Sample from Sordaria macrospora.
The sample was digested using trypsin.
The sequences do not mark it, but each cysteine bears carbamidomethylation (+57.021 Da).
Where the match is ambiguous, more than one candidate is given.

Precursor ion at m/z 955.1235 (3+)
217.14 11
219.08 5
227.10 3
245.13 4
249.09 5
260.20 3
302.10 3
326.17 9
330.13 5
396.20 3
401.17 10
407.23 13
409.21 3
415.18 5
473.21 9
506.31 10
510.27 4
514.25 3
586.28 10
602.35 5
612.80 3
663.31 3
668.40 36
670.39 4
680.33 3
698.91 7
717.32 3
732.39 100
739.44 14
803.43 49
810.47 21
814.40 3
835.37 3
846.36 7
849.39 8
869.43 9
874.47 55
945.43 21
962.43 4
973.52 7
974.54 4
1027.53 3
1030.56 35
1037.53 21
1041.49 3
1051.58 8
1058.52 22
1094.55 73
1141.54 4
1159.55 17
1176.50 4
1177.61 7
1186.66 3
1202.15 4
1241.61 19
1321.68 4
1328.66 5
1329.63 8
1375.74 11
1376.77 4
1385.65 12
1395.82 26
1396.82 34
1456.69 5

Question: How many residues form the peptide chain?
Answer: The peptide has 26 residues.

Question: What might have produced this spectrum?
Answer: MLDNKDEVLTTM[Oxidation]AGSFGYAAPEVM[Oxidation]LK
Confidence: confident, 99%

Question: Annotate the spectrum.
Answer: 217.14 -> a2 | 219.08 -> internal M[Oxidation]A | 227.10 -> internal PE | 245.13 -> b2 | 249.09 -> internal TM[Oxidation] | 260.20 -> y2 | 326.17 -> internal PEV | 407.23 -> y3 | 415.18 -> b7-NH3++ | 473.21 -> internal PEVM[Oxidation] | 506.31 -> y4 | 510.27 -> y9-H2O++ | 612.80 -> y11-NH3++ | 668.40 -> y6-CH4SO | 717.32 -> b6 | 732.39 -> y6 | 739.44 -> y7-CH4SO | 803.43 -> y7 | 810.47 -> y8-CH4SO | 846.36 -> b7 | 874.47 -> y8 | 945.43 -> b8 | 1030.56 -> y10-CH4SO | 1037.53 -> y9 | 1041.49 -> b9-NH3 | 1058.52 -> b9 | 1094.55 -> y10 | 1141.54 -> b10-H2O | 1159.55 -> b10 | 1241.61 -> y11 | 1321.68 -> y13-CH4SO | 1328.66 -> y12 | 1385.65 -> y13 | 1456.69 -> y14

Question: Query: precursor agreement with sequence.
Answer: m/z calculated: 955.1236. Resulting error: -0.1 ppm.

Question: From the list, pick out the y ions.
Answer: y2, y3, y4, y6, y7, y8, y9, y10, y11, y12, y13 and y14.